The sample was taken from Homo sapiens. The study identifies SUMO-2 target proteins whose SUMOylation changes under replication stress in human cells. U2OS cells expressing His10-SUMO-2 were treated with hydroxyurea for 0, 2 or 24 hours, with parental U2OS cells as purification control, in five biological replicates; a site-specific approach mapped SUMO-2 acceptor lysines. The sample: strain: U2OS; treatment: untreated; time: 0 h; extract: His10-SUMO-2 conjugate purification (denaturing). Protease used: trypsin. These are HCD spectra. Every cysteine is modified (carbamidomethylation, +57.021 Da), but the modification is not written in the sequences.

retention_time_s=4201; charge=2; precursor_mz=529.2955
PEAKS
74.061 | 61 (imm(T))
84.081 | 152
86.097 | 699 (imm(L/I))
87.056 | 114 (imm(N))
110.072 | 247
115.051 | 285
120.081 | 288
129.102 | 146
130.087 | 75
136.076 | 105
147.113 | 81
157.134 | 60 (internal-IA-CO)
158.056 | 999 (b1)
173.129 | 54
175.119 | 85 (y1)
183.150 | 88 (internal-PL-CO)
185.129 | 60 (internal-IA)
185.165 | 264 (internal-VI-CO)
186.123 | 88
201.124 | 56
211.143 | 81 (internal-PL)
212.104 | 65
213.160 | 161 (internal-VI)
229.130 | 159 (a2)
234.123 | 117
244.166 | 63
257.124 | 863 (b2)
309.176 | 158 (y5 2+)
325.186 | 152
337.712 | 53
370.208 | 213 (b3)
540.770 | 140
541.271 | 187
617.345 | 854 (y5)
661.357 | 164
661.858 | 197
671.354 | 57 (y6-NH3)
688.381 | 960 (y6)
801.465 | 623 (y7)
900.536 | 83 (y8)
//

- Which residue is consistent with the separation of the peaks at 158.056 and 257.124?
  With a residue mass of 99.068, valine (V) matches the gap of 99.068.

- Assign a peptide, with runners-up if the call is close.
  1. (carb)-NVIAPLMTR, almost certain, 99%

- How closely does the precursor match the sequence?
  The calculated m/z equals 529.2948; accordingly, the error equals +1.4 ppm.